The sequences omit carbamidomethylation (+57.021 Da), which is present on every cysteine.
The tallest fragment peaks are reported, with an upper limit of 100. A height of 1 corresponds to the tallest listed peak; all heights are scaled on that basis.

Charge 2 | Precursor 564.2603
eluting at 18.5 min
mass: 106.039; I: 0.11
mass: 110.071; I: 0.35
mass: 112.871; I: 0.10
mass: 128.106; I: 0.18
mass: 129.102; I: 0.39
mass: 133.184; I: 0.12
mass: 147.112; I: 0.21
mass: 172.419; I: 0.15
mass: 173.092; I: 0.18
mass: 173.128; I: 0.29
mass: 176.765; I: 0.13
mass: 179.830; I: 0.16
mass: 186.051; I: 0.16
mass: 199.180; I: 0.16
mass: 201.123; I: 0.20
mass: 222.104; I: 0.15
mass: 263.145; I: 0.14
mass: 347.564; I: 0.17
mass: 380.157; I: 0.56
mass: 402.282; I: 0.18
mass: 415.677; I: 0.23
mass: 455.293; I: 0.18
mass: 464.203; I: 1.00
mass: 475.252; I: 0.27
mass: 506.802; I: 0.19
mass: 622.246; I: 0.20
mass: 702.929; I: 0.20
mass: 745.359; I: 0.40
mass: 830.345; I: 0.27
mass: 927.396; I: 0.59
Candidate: VTPAHDMNDK
Estimated probability: 0.99
PTMs: none
Elemental formula: C46H74N14O17S
Calculated monoisotopic mass: 1126.5077 Da
Precursor mass error: -1.5 ppm
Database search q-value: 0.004
Organism: Flavobacterium johnsoniae
Fragment annotation: imm. H = 110.07; y1-H2O = 129.10; y1 = 147.11; a2 = 173.13; b2 = 201.12; y6++ = 380.16; y7++ = 415.68; y8++ = 464.20; y5 = 622.25; y7 = 830.35; y8 = 927.40

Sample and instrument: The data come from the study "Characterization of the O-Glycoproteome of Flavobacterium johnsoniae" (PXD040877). Biological source: Flavobacterium johnsoniae UW101. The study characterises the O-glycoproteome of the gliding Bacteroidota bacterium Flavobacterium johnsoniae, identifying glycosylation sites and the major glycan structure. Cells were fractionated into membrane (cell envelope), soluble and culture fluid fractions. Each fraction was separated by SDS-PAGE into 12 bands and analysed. Experimental condition: strain: UW101; extract: SDS-PAGE gel bands, trypsin digest. enzyme=trypsin. The measurements were made on Orbitrap Fusion Lumos.